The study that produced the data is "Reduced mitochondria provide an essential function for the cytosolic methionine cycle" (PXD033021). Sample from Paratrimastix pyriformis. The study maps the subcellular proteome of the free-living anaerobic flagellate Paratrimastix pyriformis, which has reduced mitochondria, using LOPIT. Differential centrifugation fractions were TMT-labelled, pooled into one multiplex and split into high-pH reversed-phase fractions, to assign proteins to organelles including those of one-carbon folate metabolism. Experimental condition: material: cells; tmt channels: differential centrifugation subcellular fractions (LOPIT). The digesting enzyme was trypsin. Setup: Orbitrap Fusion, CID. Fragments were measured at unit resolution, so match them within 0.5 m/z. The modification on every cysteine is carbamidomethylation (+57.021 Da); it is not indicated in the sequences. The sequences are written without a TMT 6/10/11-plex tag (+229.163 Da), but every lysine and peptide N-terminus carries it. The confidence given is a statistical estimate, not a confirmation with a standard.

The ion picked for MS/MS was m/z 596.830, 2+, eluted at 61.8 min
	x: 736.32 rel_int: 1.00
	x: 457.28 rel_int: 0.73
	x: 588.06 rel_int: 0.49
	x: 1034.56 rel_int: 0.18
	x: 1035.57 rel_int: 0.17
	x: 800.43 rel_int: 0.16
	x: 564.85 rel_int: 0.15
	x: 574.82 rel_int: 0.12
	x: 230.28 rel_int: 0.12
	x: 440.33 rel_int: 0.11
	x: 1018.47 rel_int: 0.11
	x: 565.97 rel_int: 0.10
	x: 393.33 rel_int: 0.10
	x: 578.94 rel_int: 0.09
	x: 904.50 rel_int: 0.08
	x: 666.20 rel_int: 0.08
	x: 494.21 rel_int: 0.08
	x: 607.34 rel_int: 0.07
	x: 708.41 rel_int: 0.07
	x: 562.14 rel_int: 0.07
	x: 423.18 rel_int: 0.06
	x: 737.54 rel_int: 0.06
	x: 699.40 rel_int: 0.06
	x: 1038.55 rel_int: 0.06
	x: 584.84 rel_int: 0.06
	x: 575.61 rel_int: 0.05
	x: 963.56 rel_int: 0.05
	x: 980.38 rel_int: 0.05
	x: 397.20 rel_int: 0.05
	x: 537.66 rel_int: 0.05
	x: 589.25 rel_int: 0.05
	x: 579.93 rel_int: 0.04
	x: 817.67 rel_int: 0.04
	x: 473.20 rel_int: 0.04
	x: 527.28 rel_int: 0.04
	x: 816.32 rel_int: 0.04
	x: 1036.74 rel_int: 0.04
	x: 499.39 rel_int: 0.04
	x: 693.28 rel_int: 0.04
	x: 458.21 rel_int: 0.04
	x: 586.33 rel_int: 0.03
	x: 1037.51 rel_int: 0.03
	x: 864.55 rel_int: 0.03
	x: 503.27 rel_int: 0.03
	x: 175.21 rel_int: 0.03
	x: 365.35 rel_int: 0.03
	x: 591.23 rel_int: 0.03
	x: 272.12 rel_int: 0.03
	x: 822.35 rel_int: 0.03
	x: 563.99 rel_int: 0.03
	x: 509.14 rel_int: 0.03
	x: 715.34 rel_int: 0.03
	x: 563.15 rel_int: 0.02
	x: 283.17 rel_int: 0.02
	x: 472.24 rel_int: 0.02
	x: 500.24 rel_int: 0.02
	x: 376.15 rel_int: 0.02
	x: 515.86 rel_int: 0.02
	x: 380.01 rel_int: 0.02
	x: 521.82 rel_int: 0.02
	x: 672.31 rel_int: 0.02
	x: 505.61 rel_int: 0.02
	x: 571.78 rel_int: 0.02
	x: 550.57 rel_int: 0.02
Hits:
#1 YTLEPANR [99%]
Modifications: only the fixed ones | Calculated mass: 1191.6451 Da | Intensity explained: 55% | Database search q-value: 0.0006 | Protein match: Cation channel family protein (PAPYR_841, A0ABQ8UZM6) | Protein positions: 71-78 | Species: Paratrimastix pyriformis | Stretches of unproven order: P5-A6
Matched peaks:
mz,ion
175.21,y1
272.12,y2-NH3
393.33,b1
457.28,y4
458.21,y4 isotope
494.21,b2
586.33,y5
588.06,prec-H2O++
607.34,b3
699.40,y6
708.41,a4
736.32,b4
800.43,y7
904.50,b6
1018.47,b7